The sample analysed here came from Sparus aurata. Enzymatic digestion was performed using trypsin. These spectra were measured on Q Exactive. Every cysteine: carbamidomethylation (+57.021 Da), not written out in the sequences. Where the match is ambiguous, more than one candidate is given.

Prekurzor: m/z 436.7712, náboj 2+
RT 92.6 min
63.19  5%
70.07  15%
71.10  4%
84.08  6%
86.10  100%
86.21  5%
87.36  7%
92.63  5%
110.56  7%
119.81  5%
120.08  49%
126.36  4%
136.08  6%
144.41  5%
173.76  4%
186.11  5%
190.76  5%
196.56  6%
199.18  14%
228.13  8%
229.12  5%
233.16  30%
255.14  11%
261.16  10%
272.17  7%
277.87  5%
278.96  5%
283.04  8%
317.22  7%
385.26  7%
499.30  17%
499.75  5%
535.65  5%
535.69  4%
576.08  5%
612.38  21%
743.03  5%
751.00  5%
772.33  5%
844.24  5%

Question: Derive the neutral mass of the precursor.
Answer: Subtract 1.00728 from the m/z and multiply the result by 2: 871.528 Da.

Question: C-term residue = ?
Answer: Arginine, R.

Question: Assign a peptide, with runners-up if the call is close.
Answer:
1. LFINLPR, near certain

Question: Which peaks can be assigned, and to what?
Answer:
* 86.10 = imm. L/I
* 120.08 = imm. F
* 233.16 = a2
* 612.38 = y5
* 499.30 = y4
* 70.07 = imm. P
* 255.14 = y2-NH3
* 261.16 = b2
* 228.13 = internal-IN
* 272.17 = y2
* 385.26 = y3

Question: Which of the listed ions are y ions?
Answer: y2, y3, y4 and y5.

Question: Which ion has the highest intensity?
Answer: m/z 86.10: imm. L/I, the immonium ion of leucine or isoleucine.